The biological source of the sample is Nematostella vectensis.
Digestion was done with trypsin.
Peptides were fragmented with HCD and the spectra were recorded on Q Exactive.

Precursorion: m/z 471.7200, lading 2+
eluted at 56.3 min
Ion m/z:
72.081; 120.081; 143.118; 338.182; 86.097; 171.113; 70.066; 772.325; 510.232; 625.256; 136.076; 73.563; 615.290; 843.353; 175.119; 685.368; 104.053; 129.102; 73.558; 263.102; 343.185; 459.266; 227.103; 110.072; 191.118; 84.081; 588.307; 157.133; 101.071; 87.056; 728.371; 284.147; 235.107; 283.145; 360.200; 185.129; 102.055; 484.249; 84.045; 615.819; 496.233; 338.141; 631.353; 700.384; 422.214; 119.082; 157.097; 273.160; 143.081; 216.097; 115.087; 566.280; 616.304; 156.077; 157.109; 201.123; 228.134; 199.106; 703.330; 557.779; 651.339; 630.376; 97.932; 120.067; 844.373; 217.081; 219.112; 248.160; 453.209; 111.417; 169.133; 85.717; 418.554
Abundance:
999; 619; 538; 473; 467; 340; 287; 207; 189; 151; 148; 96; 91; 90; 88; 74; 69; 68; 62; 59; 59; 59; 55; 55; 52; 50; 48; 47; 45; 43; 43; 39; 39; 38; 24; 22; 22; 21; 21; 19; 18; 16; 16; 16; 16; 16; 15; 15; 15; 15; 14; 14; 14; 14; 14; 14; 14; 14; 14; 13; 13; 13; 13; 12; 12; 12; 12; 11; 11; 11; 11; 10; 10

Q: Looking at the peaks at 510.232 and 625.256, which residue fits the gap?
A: The step is 115.024; aspartate (D) has residue mass 115.027 and matches it.

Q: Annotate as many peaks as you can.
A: 175.119 y1 +R, 338.182 y2 +Y, 453.209 y3 +D, 510.232 y4 +G, 625.256 y5 +D, 772.325 y6 +F, 171.113 b2 +VA, 157.109 y1-H2O, 143.118 a2, 191.118 int AF-CO, 219.112 int AF, 235.107 int FD-CO, 263.102 int FD, 72.081 imm V, 120.081 imm F, 136.076 imm Y

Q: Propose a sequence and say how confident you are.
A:
* VAFDGDYR (99%)

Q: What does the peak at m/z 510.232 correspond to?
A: m/z 510.232: y4, the last 4 residues (GDYR), charge 1+.

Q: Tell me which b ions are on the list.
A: b2.